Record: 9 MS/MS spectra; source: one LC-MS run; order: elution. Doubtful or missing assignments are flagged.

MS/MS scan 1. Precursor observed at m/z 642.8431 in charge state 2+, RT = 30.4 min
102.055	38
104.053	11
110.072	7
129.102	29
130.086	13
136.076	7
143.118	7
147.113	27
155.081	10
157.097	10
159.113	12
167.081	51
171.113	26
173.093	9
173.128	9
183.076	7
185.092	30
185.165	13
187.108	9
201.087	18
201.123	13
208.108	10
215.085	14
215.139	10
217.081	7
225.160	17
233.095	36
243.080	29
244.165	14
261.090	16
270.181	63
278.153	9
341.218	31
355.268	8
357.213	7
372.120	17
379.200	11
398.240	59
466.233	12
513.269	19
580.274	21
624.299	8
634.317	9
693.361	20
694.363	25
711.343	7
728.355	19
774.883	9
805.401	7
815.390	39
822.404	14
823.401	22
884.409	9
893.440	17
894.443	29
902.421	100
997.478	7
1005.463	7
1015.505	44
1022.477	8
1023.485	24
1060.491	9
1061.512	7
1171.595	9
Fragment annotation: {"902.421": "y9", "270.181": "b3", "398.240": "y4", "1015.505": "y10", "815.390": "y8", "341.218": "y3", "129.102": "y1-H2O", "147.113": "y1", "171.113": "b2", "513.269": "y5", "728.355": "y7", "244.165": "y2", "201.123": "int. LS", "130.086": "y1-NH3", "155.081": "int. GP", "157.097": "int. GV", "1171.595": "y12", "173.128": "int. LS-CO", "884.409": "y9-H2O", "624.299": "y6-NH3", "357.213": "int. GVLS", "143.118": "a2"}
Match: LGVLSSSQN[Deamidated]GPPK
How sure: 0.99
Matched intensity: 46% | Backbone bonds with an ion: 11 of 12 | From protein: Polyhomeotic-like protein 3 (PHC3, Q8NDX5) | Taxon: Homo sapiens | Neutral mass: 1283.672 Da

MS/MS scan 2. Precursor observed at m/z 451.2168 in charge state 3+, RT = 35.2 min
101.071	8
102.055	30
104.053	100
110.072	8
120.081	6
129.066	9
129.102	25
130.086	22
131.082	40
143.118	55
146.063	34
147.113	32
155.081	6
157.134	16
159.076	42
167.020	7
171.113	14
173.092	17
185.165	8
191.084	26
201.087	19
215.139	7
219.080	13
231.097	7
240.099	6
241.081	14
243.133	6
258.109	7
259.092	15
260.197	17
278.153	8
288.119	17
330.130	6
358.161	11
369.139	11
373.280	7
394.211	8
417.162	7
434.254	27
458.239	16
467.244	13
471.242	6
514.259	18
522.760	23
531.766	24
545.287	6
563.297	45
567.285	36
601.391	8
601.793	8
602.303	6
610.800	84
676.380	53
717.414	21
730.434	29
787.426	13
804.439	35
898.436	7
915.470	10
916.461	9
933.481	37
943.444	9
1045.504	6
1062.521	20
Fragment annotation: {"104.053": "immonium M", "610.800": "y10++", "676.380": "y5", "563.297": "y4", "159.076": "int. SA", "131.082": "int. SA-CO", "933.481": "y7", "567.285": "y9++", "804.439": "y6", "147.113": "y1", "102.055": "immonium E", "434.254": "y3", "191.084": "a2", "129.102": "y1-H2O", "531.766": "y8++", "522.760": "y8-H2O++", "130.086": "y1-NH3", "1062.521": "y8", "201.087": "int. AE", "288.119": "int. SAE", "173.092": "int. AE-CO", "458.239": "y7-H2O++", "259.092": "int. EE", "241.081": "int. EE-H2O", "219.080": "b2", "467.244": "y7++", "915.470": "y7-H2O", "916.461": "y7-NH3", "601.793": "y10-H2O++", "394.211": "y6-NH3++", "101.071": "immonium Q", "278.153": "y2", "231.097": "int. EE-CO", "215.139": "int. LE-CO", "258.109": "int. EQ", "417.162": "int. SAEE", "545.287": "y4-H2O", "243.133": "int. LE", "330.130": "int. AEE", "240.099": "int. EQ-H2O", "1045.504": "y8-NH3"}
Match: MSAEEQLERMK
How sure: 0.99
Matched intensity: 74% | Backbone bonds with an ion: 10 of 10 | From protein: Pleckstrin homology domain-containing family A member 7 (PLEKHA7, Q6IQ23) | Taxon: Homo sapiens | Neutral mass: 1350.629 Da

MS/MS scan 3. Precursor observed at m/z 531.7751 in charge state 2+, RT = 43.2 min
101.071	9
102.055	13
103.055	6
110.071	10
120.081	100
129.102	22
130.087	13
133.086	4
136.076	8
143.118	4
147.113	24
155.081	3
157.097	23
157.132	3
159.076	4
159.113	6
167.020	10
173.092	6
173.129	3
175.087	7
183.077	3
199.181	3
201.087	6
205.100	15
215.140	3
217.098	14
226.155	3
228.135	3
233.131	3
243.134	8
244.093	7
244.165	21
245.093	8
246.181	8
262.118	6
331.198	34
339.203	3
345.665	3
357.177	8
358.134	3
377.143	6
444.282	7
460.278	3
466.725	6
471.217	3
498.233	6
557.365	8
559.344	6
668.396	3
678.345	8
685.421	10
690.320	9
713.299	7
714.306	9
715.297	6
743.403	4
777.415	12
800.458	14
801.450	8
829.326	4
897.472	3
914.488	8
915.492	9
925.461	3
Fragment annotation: {"120.081": "immonium F", "331.198": "y3", "147.113": "y1", "129.102": "y1-H2O", "244.165": "y2", "800.458": "y7", "130.087": "y1-NH3", "685.421": "y6", "101.071": "immonium Q", "915.492": "y8 iso1", "245.093": "b2-NH3", "557.365": "y5", "357.177": "int. DQL", "914.488": "y8", "244.093": "int. DQ", "444.282": "y4", "262.118": "b2", "377.143": "b3", "897.472": "y8-NH3", "668.396": "y6-NH3", "226.155": "y2-H2O", "471.217": "int. NDQL", "358.134": "int. NDQ"}
Match: FNDQLISPK at M+1
How sure: 0.60
Other possibilities: FNDQ[Deamidated]LISPK - 0.20; FN[Deamidated]DQLISPK - 0.10
From protein: Glucocorticoid modulatory element-binding protein 1 (GMEB1, Q9Y692) | Taxon: Homo sapiens | Neutral mass: 1061.536 Da (M+1 peak)

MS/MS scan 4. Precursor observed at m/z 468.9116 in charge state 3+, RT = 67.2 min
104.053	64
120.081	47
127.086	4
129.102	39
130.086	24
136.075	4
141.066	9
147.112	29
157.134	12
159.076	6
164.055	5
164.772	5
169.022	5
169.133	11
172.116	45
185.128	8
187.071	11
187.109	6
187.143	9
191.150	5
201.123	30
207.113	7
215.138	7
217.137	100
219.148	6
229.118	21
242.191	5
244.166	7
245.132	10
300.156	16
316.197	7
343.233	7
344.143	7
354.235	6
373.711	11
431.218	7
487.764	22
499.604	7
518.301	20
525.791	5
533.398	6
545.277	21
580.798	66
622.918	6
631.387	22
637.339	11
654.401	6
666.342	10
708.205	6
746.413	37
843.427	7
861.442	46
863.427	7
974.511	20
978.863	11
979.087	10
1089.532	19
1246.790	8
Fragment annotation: {"217.137": "a2", "580.798": "y10++", "104.053": "immonium M", "861.442": "y7", "129.102": "y1-H2O", "746.413": "y6", "201.123": "int. DL-CO", "147.112": "y1", "130.086": "y1-NH3", "487.764": "y8++", "631.387": "y5", "229.118": "int. DL", "545.277": "y9++", "518.301": "y4", "974.511": "y8", "1089.532": "y9", "300.156": "int. LAD", "157.134": "int. LA-CO", "637.339": "y11++", "373.711": "y6++", "187.071": "int. AD", "245.132": "b2", "185.128": "int. LA", "344.143": "int. DLD", "843.427": "y7-H2O", "316.197": "y5++", "431.218": "y7++", "159.076": "int. AD-CO"}
Match: MLADLDDLNRTK
How sure: 0.99
Matched intensity: 71% | Backbone bonds with an ion: 9 of 11 | From protein: FYVE and coiled-coil domain-containing protein 1 (FYCO1, Q9BQS8) | Taxon: Homo sapiens | Neutral mass: 1403.713 Da

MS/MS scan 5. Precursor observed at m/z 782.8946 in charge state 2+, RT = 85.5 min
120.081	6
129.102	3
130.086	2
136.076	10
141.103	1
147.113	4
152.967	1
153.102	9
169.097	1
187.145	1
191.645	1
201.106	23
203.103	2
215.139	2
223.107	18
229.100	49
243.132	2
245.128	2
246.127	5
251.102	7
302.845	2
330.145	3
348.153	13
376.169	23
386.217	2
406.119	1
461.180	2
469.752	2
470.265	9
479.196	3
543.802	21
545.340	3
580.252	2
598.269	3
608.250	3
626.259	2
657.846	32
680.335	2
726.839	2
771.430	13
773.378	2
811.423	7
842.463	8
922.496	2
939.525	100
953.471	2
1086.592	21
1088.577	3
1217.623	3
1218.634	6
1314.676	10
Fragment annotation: {"939.525": "y8", "229.100": "int. PM", "657.846": "y11++", "376.169": "int. PMF", "201.106": "int. PM-CO", "1086.592": "y9", "543.802": "y9++", "223.107": "a2", "771.430": "y6", "348.153": "b3", "1314.676": "y11", "136.076": "immonium Y", "470.265": "y8++", "842.463": "y7", "251.102": "b2", "120.081": "immonium F", "147.113": "y1", "1217.623": "y10", "598.269": "a5", "330.145": "b3-H2O", "129.102": "y1-H2O", "608.250": "b5-H2O", "545.340": "y4", "479.196": "b4", "130.086": "y1-NH3", "922.496": "y8-NH3", "461.180": "b4-H2O", "386.217": "y6++", "245.128": "int. FP", "626.259": "b5", "680.335": "int. PAPEER", "169.097": "int. PA", "141.103": "int. PA-CO"}
Match: SYPMFPAPEERIK
How sure: 0.99
Matched intensity: 88% | Backbone bonds with an ion: 8 of 12 | From protein: Cleavage and polyadenylation specificity factor subunit 2 (CPSF2, Q9P2I0) | Taxon: Homo sapiens | Neutral mass: 1563.775 Da

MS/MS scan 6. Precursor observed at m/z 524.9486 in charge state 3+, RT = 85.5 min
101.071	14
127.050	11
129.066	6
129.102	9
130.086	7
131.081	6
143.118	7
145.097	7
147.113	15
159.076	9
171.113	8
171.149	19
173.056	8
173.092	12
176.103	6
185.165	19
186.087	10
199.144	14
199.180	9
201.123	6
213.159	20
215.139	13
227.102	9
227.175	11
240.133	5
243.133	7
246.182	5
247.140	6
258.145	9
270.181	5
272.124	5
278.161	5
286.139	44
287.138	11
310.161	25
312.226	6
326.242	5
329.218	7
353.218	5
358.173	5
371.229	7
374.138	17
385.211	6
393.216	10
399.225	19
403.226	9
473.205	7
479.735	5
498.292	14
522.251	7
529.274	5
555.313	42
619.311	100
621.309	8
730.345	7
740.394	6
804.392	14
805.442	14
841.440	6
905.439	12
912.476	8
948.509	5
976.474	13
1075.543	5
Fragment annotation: {"619.311": "y5", "286.139": "b3", "555.313": "y5-CH4SO", "310.161": "y5++", "213.159": "int. LV", "171.149": "int. VV-CO", "185.165": "int. LV-CO", "399.225": "b4", "374.138": "int. PEM[Oxidation]", "147.113": "y1", "199.144": "int. VV", "804.392": "y7", "498.292": "b5", "101.071": "immonium Q", "976.474": "y9", "905.439": "y8", "173.092": "int. AT", "227.175": "int. IL", "393.216": "y3", "186.087": "int. GQ", "159.076": "int. TG", "129.102": "y1-H2O", "227.102": "int. PE", "258.145": "a3", "199.180": "int. IL-CO", "912.476": "y9-CH4SO", "171.113": "int. VA", "173.056": "b2", "145.097": "int. AT-CO", "371.229": "a4", "329.218": "y3-CH4SO", "130.086": "y1-NH3", "730.345": "y6-NH3", "473.205": "int. PEM[Oxidation]V", "143.118": "int. VA-CO", "841.440": "y8-CH4SO", "740.394": "y7-CH4SO", "131.081": "int. TG-CO", "312.226": "int. LVV", "479.735": "y9-H2O++", "278.161": "y5-CH4SO++", "529.274": "y10-H2O++", "358.173": "int. ATGQ", "270.181": "int. VVA", "1075.543": "y10", "326.242": "int. ILV", "246.182": "y2"}
Match: GDILVVATGQPEM[Oxidation]VK
How sure: 0.99
Matched intensity: 83% | Backbone bonds with an ion: 11 of 14 | From protein: C-1-tetrahydrofolate synthase, cytoplasmic (MTHFD1, P11586) | Taxon: Homo sapiens | Neutral mass: 1571.824 Da

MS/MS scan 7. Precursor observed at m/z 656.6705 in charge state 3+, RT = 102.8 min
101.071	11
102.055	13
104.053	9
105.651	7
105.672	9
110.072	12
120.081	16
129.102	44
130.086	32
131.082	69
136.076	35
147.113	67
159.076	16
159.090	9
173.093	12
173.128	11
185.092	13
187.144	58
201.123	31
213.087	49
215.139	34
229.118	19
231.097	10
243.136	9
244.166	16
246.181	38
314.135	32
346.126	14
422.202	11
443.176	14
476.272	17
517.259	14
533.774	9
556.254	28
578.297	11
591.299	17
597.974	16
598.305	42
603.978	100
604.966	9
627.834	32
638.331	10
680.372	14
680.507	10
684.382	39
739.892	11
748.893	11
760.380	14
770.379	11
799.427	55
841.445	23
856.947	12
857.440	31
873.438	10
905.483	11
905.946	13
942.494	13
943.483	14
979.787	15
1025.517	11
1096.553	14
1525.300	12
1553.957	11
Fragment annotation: {"603.978": "y16+++", "131.082": "a2", "147.113": "y1", "799.427": "y14++", "129.102": "y1-H2O", "684.382": "y12++", "246.181": "y2", "130.086": "y1-NH3", "627.834": "y11++", "314.135": "int. PDT", "841.445": "y7", "476.272": "y4", "591.299": "y5", "159.076": "b2", "443.176": "int. PDTE", "346.126": "int. DTE", "942.494": "y8", "102.055": "immonium E", "110.072": "immonium H", "856.947": "y15++", "739.892": "y13-H2O++", "578.297": "y10++", "748.893": "y13++"}
Match: SAPDTELVNVTHLN[Deamidated]TEVK
How sure: 0.99
Matched intensity: 50% | Backbone bonds with an ion: 13 of 17 | From protein: Cyclin-dependent kinase 12 (CDK12, Q9NYV4) | Taxon: Homo sapiens | Neutral mass: 1966.990 Da

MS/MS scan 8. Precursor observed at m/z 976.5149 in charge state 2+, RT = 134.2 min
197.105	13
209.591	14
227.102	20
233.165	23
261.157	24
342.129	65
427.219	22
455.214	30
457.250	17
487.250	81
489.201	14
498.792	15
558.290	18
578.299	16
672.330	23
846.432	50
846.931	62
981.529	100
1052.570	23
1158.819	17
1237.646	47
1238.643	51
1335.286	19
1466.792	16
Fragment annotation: {"981.529": "y10", "487.250": "b4", "342.129": "int. PED", "846.931": "y17++ iso1", "1238.643": "y13 iso1", "846.432": "y17++", "1237.646": "y13", "455.214": "int. LPED", "261.157": "b2", "672.330": "y7", "233.165": "a2", "1052.570": "y11", "227.102": "int. PE", "558.290": "y6"}
Match: FLPEDIGQAPIVNAPEGGK
How sure: 0.90
Matched intensity: 79% | Backbone bonds with an ion: 7 of 18 | From protein: Thyroid hormone receptor beta (THRB, P10828) | Taxon: Homo sapiens | Neutral mass: 1951.015 Da

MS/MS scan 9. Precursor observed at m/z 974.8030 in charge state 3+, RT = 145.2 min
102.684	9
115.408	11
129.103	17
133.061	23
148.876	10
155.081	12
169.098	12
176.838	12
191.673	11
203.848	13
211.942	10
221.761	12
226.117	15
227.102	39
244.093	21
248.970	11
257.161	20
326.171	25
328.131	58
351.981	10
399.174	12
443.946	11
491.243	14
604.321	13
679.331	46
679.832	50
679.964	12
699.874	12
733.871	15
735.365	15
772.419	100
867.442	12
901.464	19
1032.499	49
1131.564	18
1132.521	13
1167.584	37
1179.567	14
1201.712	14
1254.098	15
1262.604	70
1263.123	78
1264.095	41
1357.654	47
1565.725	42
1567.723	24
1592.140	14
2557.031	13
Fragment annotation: {"772.419": "y8", "1262.604": "y25++", "328.131": "b3", "679.832": "y13++ iso1", "1032.499": "y10", "1357.654": "y13", "679.331": "y13++", "1565.725": "b16", "227.102": "int. EP", "326.171": "int. PEV", "901.464": "y9", "1131.564": "y11", "129.103": "y1-H2O", "226.117": "int. GPA", "1254.098": "y25-NH3++", "491.243": "y5", "604.321": "y6", "155.081": "int. GP", "399.174": "b4", "169.098": "int. PA"}
Match: [Acetyl]-MGPAPAGEQLRGATGEPEVMEPALEGTGK
How sure: 0.90
Matched intensity: 58% | Backbone bonds with an ion: 9 of 28 | From protein: Nucleolar protein 6 (NOL6, Q9H6R4) | Taxon: Homo sapiens | Neutral mass: 2921.387 Da

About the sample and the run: Sample from Homo sapiens. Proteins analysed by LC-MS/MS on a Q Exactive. Sample details: method: Q Exactive, LC-MS/MS. Enzymatic digestion was performed using trypsin. Fragmentation used: HCD.